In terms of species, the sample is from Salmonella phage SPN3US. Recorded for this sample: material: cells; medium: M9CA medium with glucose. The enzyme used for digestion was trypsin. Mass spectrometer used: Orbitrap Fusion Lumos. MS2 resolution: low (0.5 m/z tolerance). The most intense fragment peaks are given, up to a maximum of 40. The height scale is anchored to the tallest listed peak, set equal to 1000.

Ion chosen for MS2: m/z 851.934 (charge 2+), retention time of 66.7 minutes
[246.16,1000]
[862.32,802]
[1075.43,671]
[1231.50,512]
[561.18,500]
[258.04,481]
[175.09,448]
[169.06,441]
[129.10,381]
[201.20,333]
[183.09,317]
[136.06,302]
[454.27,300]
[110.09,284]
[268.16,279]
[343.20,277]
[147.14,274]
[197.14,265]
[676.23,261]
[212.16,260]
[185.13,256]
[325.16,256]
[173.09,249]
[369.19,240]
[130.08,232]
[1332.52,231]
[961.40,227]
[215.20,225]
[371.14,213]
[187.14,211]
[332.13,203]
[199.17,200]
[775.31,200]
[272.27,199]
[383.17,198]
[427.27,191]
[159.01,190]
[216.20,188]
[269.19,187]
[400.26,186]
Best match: EAGLTGVNVSVDSLDAR
Confidence in the match: 99%
Alternatives: nothing close
Chemical formula: C70H119N21O28; Calculated monoisotopic mass: 1701.8533 Da; Cleavages seen: 12 of 16; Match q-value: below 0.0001; Observed mass: 1701.853 Da
Ions assigned: 173.09 = a2 | 175.09 = y1 | 183.09 = b2-H2O | 201.20 = b2 | 246.16 = y2 | 258.04 = b3 | 343.20 = a4 | 371.14 = b4 | 454.27 = b5-H2O | 561.18 = y5 | 676.23 = y6 | 775.31 = y7 | 862.32 = y8 | 961.40 = y9 | 1075.43 = y10 | 1231.50 = y12 | 1332.52 = y13